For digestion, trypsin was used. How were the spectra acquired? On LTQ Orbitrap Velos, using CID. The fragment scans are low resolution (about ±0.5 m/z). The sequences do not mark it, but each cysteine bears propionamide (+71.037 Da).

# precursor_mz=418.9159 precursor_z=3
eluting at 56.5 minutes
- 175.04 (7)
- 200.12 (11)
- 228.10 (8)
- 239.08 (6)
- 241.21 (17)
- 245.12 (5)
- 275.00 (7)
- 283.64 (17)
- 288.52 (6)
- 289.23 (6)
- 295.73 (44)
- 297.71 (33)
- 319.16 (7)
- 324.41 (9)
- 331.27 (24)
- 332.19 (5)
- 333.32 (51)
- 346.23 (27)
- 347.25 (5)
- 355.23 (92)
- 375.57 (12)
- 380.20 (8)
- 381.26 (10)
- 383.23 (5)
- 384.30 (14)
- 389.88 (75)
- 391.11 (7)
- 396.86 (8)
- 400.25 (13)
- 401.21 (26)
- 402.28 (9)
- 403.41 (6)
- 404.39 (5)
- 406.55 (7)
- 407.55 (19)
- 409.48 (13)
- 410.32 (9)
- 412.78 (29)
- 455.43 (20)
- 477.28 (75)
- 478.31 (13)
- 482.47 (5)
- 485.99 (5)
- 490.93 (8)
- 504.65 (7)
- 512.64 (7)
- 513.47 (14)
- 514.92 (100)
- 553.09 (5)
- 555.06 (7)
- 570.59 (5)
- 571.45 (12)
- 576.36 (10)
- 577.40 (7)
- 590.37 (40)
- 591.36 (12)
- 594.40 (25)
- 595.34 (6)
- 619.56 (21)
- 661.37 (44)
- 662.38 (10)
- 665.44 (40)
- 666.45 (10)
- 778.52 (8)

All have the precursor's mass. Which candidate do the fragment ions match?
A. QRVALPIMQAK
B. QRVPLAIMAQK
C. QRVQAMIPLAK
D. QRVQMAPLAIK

B, which is QRVPLAIMAQK. Number of matched b and y ions: 15 for A, 20 for B, 5 for C and 6 for D.

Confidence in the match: firm, 99%
Explained peaks: 241.21: b4 2+; 295.73: y5 2+; 297.71: b5 2+; 324.41: b6-H2O 2+; 331.27: y6 2+; 333.32: b6 2+; 346.23: y3; 384.30: b3; 389.88: b7 2+; 455.43: b8 2+; 477.28: y4; 478.31: y4 isotope; 485.99: y9 2+; 490.93: b9 2+; 576.36: b5-H2O; 590.37: y5; 591.36: y5 isotope; 594.40: b5; 595.34: b5 isotope; 661.37: y6; 662.38: y6 isotope; 665.44: b6; 666.45: b6 isotope; 778.52: b7